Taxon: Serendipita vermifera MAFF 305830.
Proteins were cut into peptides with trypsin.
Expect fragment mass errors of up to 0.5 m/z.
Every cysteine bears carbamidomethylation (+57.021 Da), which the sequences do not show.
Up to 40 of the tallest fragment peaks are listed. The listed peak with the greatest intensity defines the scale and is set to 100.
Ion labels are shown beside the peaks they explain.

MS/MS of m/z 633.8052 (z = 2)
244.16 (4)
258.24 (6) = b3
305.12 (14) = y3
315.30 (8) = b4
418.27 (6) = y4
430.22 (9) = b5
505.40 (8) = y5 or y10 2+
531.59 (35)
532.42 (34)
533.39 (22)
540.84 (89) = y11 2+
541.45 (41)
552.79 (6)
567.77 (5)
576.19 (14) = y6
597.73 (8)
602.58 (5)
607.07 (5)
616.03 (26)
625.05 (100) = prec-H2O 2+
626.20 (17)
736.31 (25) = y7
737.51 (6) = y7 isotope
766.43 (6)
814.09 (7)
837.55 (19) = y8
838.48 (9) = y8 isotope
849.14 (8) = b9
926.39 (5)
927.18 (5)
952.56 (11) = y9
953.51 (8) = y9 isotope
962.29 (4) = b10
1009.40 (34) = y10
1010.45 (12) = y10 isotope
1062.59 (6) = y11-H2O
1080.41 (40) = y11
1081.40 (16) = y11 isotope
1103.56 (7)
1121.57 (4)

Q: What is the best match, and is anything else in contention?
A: SVAGDTCASIGTK
Probability correct: 0.99

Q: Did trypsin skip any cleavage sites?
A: Zero.

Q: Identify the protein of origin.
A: Carbohydrate-binding module family 50 protein (M408DRAFT_327649, A0A0C2WZF1), residues 414 to 426.